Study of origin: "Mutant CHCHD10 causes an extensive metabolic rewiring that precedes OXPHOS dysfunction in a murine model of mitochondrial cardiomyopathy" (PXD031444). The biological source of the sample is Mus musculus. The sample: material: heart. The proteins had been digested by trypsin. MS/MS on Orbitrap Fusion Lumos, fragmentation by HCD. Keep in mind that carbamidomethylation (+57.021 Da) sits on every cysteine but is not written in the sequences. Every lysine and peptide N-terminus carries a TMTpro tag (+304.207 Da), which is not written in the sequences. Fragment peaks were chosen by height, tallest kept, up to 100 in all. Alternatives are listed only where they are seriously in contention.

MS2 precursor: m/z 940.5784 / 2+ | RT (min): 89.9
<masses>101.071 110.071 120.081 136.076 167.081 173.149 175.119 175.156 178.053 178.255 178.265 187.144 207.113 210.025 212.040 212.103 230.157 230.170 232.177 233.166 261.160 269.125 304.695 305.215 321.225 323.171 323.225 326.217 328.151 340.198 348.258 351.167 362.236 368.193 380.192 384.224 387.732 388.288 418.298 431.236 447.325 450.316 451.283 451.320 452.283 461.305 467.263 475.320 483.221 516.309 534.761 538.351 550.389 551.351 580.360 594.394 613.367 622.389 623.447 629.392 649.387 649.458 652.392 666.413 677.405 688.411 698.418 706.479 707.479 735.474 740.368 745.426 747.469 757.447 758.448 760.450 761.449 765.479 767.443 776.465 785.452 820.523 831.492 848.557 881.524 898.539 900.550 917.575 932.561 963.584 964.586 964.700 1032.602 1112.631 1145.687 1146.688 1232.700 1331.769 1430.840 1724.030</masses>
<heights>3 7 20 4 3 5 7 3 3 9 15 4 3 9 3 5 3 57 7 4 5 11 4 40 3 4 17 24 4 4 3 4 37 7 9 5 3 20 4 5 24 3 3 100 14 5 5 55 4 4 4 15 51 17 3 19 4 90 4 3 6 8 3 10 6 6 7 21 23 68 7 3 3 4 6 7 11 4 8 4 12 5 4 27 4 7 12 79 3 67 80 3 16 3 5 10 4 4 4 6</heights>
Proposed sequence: GLFIIDPNGVVK, secure, 99%
Modifications: only the fixed ones
Molecular formula: C76[13C]14H148N16[15N]4O22
Share of listed intensity explained: 64%
Backbone bonds with an ion: 11 of 11
Neutral mass: 1879.142 Da
Residues whose order the peaks leave open: none
Assigned peaks: 120.081 F immonium | 212.103 internal-PN | 233.166 internal-LF-CO | 261.160 internal-LF | 269.125 internal-PNG | 305.215 tag ion | 362.236 b1 | 368.193 internal-PNGV | 447.325 a2 | 451.320 y1 | 467.263 internal-PNGVV | 475.320 b2 | 550.389 y2 | 594.394 a3 | 622.389 b3 | 649.458 y3 | 706.479 y4 | 707.479 a4 | 735.474 b4 | 820.523 y5 | 848.557 b5 | 900.550 y6-NH3 | 917.575 y6 | 963.584 b6 | 964.586 b6 iso1 | 1032.602 y7 | 1145.687 y8